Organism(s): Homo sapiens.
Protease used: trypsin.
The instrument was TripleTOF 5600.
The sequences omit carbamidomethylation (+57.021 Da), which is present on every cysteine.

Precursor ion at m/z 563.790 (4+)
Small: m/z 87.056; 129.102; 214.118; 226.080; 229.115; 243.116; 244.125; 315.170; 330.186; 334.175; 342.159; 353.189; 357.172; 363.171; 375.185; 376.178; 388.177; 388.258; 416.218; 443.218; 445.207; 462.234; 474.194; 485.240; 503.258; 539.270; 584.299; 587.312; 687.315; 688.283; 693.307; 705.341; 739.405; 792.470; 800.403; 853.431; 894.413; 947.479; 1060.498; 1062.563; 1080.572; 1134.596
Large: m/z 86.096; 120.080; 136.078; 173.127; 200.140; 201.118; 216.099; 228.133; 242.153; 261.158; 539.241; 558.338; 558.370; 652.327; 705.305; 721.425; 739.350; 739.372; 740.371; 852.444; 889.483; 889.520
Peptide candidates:
1) VNTFQDLQNLNLLSLYDNK (near certain)
Formula: C100H158N26O33; Calculated mass: 2251.1485 Da; Explained intensity: 37%; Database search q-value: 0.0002; Taxon: Homo sapiens; Order not shown by the fragments: V1-N2, Q5-N9, L10-L12, N18-K19
Peak identities: 86.096 imm L/I | 539.241 y_4 | 261.158 y_2 | 652.327 y_5 | 120.080 imm F | 136.078 imm Y | 739.372 y_6 | 852.444 y_7 | 244.125 y_2-NH3 | 315.170 b_3 | 800.403 b_7-H2O | 376.178 y_3 | 214.118 b_2 | 87.056 imm N | 462.234 b_4 | 445.207 b_4-NH3 | 1060.498 b_9 | 687.315 b_6-H2O | 129.102 y_1-H2O | 688.283 b_6-NH3 | 1062.563 y_9-NH3